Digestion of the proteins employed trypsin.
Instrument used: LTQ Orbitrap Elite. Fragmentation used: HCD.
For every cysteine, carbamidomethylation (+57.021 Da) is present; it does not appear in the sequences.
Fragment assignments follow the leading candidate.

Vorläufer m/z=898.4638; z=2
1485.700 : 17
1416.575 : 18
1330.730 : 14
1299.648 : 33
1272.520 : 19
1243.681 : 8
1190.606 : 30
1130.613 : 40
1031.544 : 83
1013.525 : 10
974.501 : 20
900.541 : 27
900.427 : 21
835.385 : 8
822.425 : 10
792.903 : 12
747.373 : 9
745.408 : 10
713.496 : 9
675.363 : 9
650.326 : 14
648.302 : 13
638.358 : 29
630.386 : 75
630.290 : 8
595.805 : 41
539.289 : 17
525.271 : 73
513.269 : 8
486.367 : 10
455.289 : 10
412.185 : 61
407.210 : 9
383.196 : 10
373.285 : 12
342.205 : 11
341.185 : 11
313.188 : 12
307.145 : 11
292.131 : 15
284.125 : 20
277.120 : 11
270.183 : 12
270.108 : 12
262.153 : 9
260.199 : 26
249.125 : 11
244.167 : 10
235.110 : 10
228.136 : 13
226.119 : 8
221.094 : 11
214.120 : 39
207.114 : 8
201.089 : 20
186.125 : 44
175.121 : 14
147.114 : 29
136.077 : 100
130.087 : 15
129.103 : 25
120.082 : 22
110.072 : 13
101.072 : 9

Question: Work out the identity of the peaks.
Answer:
| m/z | ion |
|---|---|
| 136.077 | imm(Y) |
| 1031.544 | y10 |
| 630.386 | y6 |
| 1130.613 | y11 |
| 147.114 | y1 |
| 260.199 | y2 |
| 129.103 | y1-18 |
| 130.087 | y1-17 |
| 1330.730 | y13 |
| 648.302 | b7-18 |
| 270.183 | internal LVG |
| 745.408 | y7 |
| 1013.525 | y10-18 |
| 101.072 | imm(Q) |
| 747.373 | b8-18 |

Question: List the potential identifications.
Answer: GSYGTSLVGTQDPSSVIK, probability 0.99

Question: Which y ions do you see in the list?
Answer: y1, y2, y6, y7, y10, y11 and y13.

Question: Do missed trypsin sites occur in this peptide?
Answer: No missed cleavages.

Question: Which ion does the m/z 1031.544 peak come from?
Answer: m/z 1031.544 represents y10, namely the last 10 residues (GTQDPSSVIK), charge 1+.